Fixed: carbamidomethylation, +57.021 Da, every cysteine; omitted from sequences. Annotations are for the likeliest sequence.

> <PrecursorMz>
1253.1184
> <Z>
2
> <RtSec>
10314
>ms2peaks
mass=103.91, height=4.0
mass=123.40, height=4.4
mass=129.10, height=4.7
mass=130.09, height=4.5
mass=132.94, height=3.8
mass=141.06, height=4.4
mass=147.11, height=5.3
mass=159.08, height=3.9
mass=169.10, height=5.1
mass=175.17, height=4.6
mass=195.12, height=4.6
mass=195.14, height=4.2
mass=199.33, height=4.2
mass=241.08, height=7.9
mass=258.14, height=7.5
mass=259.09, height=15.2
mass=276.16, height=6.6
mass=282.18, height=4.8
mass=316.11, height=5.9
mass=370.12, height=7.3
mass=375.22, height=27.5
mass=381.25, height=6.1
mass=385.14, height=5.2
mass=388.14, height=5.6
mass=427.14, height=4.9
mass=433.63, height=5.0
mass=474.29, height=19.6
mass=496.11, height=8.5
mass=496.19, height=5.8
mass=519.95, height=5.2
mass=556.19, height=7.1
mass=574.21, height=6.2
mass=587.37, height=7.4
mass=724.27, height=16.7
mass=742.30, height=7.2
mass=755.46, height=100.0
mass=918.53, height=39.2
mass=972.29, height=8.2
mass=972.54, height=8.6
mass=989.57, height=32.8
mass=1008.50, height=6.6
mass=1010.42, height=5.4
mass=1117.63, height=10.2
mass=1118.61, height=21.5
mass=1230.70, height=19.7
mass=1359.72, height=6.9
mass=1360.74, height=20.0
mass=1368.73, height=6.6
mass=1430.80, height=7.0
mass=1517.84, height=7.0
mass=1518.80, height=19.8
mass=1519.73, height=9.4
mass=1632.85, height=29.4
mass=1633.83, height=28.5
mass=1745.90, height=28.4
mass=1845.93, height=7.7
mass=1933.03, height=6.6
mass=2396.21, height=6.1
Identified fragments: 147.11: y1 +K | 276.16: y2 +E | 375.22: y3 +V | 474.29: y4 +V | 587.37: y5 +L | 755.46: y7 +PA | 918.53: y8 +Y | 989.57: y9 +A | 1117.63: y10 +Q | 1230.70: y11 +L | 1430.80: y13 +AE | 1517.84: y14 +S | 1632.85: y15 +D | 259.09: b2 +EE | 388.14: b3 +E | 574.21: b5 +N[+0.9840]A | 129.10: y1-H2O | 130.09: y1-NH3 | 258.14: y2-H2O | 972.54: y9-NH3 | 241.08: b2-H2O | 370.12: b3-H2O | 556.19: b5-H2O | 742.30: b7-H2O | 141.06: AS-H2O internal | 159.08: AS internal | 169.10: PA internal | 282.18: PAL internal | 316.11: EN[+0.9840]A internal | 381.25: PALV internal
Matches:
- EEEN[+0.9840]ASVIDSAELQAYPALVVEK: 0.95
Formula: C109H173N25O42
Mass error: +2.1 ppm
Cleavages seen: 16 of 22
Protein: DNA-dependent protein kinase catalytic subunit (PRKDC, P78527)
Location: 3427-3449
Observed mass: 2504.222 Da

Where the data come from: Sample: Homo sapiens. The sample: method: Q Exactive, LC-MS/MS. Proteolysis was carried out with trypsin. The peptide ions were fragmented by HCD.